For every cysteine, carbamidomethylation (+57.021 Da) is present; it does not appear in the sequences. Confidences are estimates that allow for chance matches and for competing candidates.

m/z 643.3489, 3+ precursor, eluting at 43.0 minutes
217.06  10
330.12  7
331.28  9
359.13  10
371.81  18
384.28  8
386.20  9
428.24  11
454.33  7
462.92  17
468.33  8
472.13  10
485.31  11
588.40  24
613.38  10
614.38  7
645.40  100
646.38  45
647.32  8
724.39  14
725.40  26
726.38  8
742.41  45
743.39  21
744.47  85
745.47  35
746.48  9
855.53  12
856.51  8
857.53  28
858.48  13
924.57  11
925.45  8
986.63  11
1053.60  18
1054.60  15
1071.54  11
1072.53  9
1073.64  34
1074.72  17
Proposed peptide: QAAITQEISEIVGGAEALK
How sure: 99%
Modifications: none; Formula: C83H142N22O30; Intensity explained: 89%; Bonds covered: 11 of 18; Measured neutral mass: 1927.025 Da
Labelled peaks: 331.28 -> y3, 384.28 -> b4, 428.24 -> b8 2+, 462.92 -> b9-H2O 2+, 468.33 -> b5-NH3, 472.13 -> b9 2+, 485.31 -> b5, 588.40 -> y6, 613.38 -> b6, 645.40 -> y7, 646.38 -> y7 M+1, 724.39 -> b7-H2O, 725.40 -> b7-NH3, 726.38 -> b7-NH3 M+1, 742.41 -> b7, 743.39 -> b7 M+1, 744.47 -> y8, 745.47 -> y8 M+1, 855.53 -> b8, 856.51 -> b8 M+1, 857.53 -> y9, 858.48 -> y9 M+1, 924.57 -> b9-H2O, 925.45 -> b9-H2O M+1, 986.63 -> y10, 1053.60 -> b10-H2O, 1054.60 -> b10-H2O M+1, 1071.54 -> b10, 1072.53 -> b10 M+1, 1073.64 -> y11, 1074.72 -> y11 M+1

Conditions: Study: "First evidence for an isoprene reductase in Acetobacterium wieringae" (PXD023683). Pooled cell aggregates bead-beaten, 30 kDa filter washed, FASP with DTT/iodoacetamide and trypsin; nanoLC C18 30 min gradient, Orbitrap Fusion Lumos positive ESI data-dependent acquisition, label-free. Experimental condition: organism: enrichment culture (Acetobacterium wieringae and Comamonas sp.); material: cells; medium: H2/bicarbonate minimal medium; treatment: isoprene; time: 10 days. Proteolysis was carried out with trypsin. Tandem mass spectra were obtained on Orbitrap Fusion Lumos by means of HCD fragmentation. MS2 resolution: low (0.5 m/z tolerance).